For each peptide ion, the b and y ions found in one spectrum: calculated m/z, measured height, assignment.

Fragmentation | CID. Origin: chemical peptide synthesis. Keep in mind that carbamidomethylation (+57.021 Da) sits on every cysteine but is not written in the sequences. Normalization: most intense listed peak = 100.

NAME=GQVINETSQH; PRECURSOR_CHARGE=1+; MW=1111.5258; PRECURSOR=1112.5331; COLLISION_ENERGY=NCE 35
           mz    Relative %         label
      957.464           100            b9
      715.301            83            y6
      828.385            81            y7
      927.453            51            y8
      472.215            44            y4
      742.373            44            b7
      641.325            30            b6
      829.405            28            b8
      601.258            18            y5
      371.167            15            y3
     1055.512             5            y9
      512.283             2            b5

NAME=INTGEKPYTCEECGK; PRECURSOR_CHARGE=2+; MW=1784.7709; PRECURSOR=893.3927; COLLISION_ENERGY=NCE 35
           mz    Relative %         label
     1143.445           100            y9
      779.829            25         y13++
     1271.539            14           y10
      883.328             9            y7
      782.281             8            y6
      836.851             8         y14++
      364.165             7            y3
     1422.621             7           b12
      515.246             5            b5
     1293.578             5           b11
      493.208             4            y4
      643.341             4            b6
      729.305             4         y12++
     1046.392             4            y8
     1457.604             4           y12
      622.250             3            y5
      636.273             3         y10++
      903.457             2            b8
     1004.505             2            b9
     1164.535             2           b10
     1400.582             2           y11
     1558.651             2           y13
     1582.651             2           b13
      820.340             1         b14++
     1639.673             1           b14

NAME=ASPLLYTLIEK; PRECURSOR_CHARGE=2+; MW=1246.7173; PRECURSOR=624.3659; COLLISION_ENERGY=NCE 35
           mz    Relative %         label
      545.331           100          y9++
      766.435            14            y6
      482.297             8            b5
      879.519             6            y7
      603.371             4            y5
      389.239             3            y3
      645.361             3            b6
     1089.655             3            y9
      369.213             2            b4
      502.324             2            y4
      746.408             2            b7
      859.492             2            b8
      972.576             2            b9
      588.847             1         y10++

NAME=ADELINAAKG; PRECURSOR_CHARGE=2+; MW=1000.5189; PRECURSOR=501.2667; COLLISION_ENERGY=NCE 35
           mz    Relative %         label
      573.336           100            y6
      542.282            96            b5
      460.251            80            y5
      798.399            63            b8
      429.198            59            b4
      463.751            59          b9++
      686.420            39            y7
      656.325            35            b6
      465.748            31          y9++
      815.462            31            y8
      187.071            27            b2
      204.134            24            y2
      316.114            24            b3
      346.208            16            y4
      408.235            14          y8++
      727.362            14            b7
      275.171            10            y3
      287.171             8          y6++
      343.713             6          y7++
      930.489             4            y9
      230.629             2          y5++

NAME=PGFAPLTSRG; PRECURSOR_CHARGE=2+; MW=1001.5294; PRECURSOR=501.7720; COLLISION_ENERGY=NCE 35
           mz    Relative %         label
      464.256           100          b9++
      630.357            55            y6
      373.187            18            b4
      302.150            11            b3
      701.394            10            y7
      848.462             5            y8
      905.484             4            y9
      315.682             3          y6++
      420.220             3            y4
      583.324             3            b6
      155.081             2            b2
      533.304             2            y5
      319.172             1            y3
      470.240             1            b5

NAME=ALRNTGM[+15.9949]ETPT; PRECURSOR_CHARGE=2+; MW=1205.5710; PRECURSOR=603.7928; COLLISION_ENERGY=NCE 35
           mz    Relative %         label
      990.467           100            b9
      594.244            73            y5
      217.118            37            y2
      544.264            26         b10++
      495.737            14          b9++
      889.420             8            b8
      568.274             5         y10++
      760.377             5            b7
      278.664             4          b5++
      318.166             4            y3
      511.732             4          y9++
      556.320             4            b5
      341.230             2            b3
      613.342             2            b6
      651.265             2            y6
      866.356             2            y8
      447.209             1            y4
      455.272             1            b4
     1022.457             1            y9

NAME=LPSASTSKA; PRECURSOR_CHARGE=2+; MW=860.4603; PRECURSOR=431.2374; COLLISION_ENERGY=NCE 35
           mz    Relative %         label
      374.695           100          y8++
      651.331            32            y7
      748.384            15            y8
      211.144            14            b2
      493.262            10            y5
      644.325             8            b7
      369.213             5            b4
      386.714             5          b8++
      564.299             5            y6
      326.169             4          y7++
      406.230             3            y4
      298.176             2            b3
      305.182             2            y3
      557.293             2            b6
      772.420             2            b8
      218.150             1            y2
      456.245             1            b5

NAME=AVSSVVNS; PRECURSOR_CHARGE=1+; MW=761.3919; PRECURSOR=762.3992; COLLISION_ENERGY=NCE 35
           mz    Relative %         label
      543.314           100            b6
      444.245            79            b5
      657.357            57            b7
      592.294            25            y6
      345.177             9            b4
      505.262             9            y5
      319.161             5            y3
      418.230             3            y4
      258.145             2            b3
      691.362             2            y7

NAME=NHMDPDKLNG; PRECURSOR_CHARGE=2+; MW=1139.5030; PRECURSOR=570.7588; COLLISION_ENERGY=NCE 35
           mz    Relative %         label
      643.341           100            y6
      498.177            96            b4
      889.408            64            y8
      252.109            55            b2
      383.150            41            b3
      533.243            39          b9++
      758.368            37            y7
      513.737            29          y9++
      838.351            15            b7
      190.082            14            y2
      710.256            14            b6
      476.221            12          b8++
      951.435            11            b8
      431.261             8            y4
      303.166             7            y3
      546.288             3            y5